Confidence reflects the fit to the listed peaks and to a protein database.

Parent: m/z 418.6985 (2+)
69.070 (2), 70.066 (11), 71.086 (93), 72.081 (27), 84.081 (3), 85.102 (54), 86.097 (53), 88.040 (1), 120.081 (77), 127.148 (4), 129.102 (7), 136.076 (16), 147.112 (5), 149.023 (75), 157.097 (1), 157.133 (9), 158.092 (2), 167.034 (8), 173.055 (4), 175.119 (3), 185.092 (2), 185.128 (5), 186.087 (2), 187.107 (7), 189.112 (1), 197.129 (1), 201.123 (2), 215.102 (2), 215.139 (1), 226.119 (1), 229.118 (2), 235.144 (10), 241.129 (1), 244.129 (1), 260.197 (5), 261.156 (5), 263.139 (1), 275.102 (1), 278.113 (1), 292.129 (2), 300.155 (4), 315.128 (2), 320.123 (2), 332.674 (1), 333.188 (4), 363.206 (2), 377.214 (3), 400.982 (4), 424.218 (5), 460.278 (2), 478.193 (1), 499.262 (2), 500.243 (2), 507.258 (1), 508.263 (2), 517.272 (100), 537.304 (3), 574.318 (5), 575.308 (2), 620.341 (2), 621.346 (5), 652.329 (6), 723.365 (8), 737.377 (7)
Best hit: DGFPSTGR
Conf.: high
Not ruled out: none in contention
PTMs: none
Elemental formula: C35H53N11O13
Calculated mass: 835.3824 Da
Mass error: +0.0 ppm
Share of listed intensity explained: 31%
Bond coverage: 4 of 7
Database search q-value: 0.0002
From protein: Putative blue (Type 1) copper domain protein (NVIE_003430, A0A060HCS4)
Position in protein: 58-65
Protein's organism: Nitrososphaera viennensis
Stretches of unproven order: D1-G2, P4-S5, T6-G7
Peaks accounted for: 70.066: immonium P | 88.040: a1 | 120.081: immonium F | 158.092: y1-NH3 | 173.055: b2 | 175.119: y1 | 292.129: a3 | 320.123: b3 | 332.674: y6(2+) | 333.188: y3 | 499.262: y5-H2O | 500.243: y5-NH3 | 517.272: y5

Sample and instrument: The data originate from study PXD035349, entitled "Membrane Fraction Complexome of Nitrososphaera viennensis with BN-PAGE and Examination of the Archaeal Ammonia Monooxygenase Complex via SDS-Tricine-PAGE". The specimen is from Nitrososphaera viennensis EN76. Experimental condition: strain: EN76; material: membrane fraction; medium: freshwater medium with ammonium chloride and pyruvate; setting: continuous bioreactor culture; extract: n-dodecyl-beta-D-maltoside solubilised membrane proteins, gel bands. Digested with trypsin. Acquisition instrument: Q Exactive HF. Multiply charged fragments may be listed at their singly charged m/z, since the data were charge-deconvoluted.